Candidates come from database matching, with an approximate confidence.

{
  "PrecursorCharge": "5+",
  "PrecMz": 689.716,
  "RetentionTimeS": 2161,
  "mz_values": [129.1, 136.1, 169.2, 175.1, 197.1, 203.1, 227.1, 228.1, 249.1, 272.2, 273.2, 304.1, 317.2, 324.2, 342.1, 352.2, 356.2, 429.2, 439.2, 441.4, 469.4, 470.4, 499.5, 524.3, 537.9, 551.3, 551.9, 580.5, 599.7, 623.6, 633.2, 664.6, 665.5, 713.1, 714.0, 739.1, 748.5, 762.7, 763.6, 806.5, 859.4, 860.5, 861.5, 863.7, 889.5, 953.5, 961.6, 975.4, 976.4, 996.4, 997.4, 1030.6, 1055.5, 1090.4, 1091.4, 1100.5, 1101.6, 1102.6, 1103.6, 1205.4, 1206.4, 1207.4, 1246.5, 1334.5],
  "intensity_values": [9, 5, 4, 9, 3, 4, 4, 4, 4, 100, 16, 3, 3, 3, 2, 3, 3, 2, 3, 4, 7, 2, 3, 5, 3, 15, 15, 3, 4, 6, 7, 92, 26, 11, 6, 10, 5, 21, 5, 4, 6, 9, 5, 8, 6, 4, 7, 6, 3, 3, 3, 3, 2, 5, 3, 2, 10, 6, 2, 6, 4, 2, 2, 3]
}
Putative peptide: KVQIPVSHPDPEPVSDNEDDSYDEEVHDPR [0.99]
Modifications: none
Theoretical neutral mass: 3443.5390 Da
Share of listed intensity explained: 61%
Bonds covered: 15 of 29
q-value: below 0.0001
Protein: Tight junction protein 1 (Tjp1, P39447)
Observed mass: 3443.544 Da
Residues whose order the peaks leave open: K1-V2, P5-H8, P9-D10, P11-E12, S15-D16, N17-E18, S21-Y22, D23-V26, H27-D28
Ion assignments:
m/z 272.2: y2
m/z 664.6: b12^2
m/z 762.7: b14^2 or b21^3
m/z 551.3: b10^2
m/z 713.1: b13^2
m/z 739.1: y12^2
m/z 1101.6: b10
m/z 860.5: y14^2
m/z 175.1: y1
m/z 863.7: b16^2
m/z 469.4: b4
m/z 961.6: y16^2
m/z 889.5: b8
m/z 1102.6: b10+i
m/z 524.3: y4
m/z 136.1: Imm-Y
m/z 228.1: b2
m/z 996.4: y8
m/z 997.4: y8+i
m/z 356.2: b3
m/z 470.4: b4+i
m/z 1246.5: y10

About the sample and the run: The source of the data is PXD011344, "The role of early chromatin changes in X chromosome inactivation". Material from Mus musculus was analysed. Experimental condition: strain: TX1072 female embryonic stem cell line or derived clone; material: embryonic stem cell nuclear extract; extract: anti-FLAG immunoprecipitation, on-bead digest. The proteins had been digested by trypsin. These are HCD spectra acquired on Orbitrap Fusion. Low-resolution MS/MS; allow 0.5 m/z on fragment masses.